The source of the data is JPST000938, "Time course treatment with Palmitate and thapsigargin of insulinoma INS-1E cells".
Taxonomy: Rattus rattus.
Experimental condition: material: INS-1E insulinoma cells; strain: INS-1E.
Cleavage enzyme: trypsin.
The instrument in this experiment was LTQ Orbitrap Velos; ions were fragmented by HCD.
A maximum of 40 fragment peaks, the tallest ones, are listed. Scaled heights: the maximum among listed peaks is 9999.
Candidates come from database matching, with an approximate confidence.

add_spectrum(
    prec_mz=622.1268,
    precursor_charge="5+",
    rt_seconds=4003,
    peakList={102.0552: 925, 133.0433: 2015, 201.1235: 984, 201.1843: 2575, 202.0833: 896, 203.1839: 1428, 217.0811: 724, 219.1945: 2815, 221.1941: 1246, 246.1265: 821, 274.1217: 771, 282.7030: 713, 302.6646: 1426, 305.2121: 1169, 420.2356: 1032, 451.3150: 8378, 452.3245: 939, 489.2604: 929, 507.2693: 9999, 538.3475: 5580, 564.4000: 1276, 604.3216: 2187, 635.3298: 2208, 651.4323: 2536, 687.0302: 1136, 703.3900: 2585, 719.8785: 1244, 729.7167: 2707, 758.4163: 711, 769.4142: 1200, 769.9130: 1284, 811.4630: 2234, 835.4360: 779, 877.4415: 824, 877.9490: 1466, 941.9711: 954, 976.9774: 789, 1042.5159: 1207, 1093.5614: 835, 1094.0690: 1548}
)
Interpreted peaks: b2 507.2693, y1 451.3150, y2 538.3475, b4 703.3900, y3 651.4323, y4 811.4630, b3 604.3216, immonium C(cam) 133.0433, b13^2 isotope 877.9490, b11^2 isotope 769.9130, b10^2 719.8785, b16^2 1042.5159, b11^2 769.4142, tag ion 305.2121, TV internal 201.1235, b14^2 941.9711, y1 isotope 452.3245, b2-H2O 489.2604, immonium E 102.0552, SN internal 202.0833, b13^2 877.4415, LC(cam)-CO internal 246.1265, b15-NH3^2 976.9774, LC(cam) internal 274.1217, SE internal 217.0811
Sequence: (itraq8)-SDPVVSYRETVSEESNVLC(cam)LSK(itraq8) - very strong, 99%
Modifications: an iTRAQ 8-plex tag on the N-terminus, carbamidomethylation on C19 and an iTRAQ 8-plex tag on K22
Precursor neutral mass: 3105.598 Da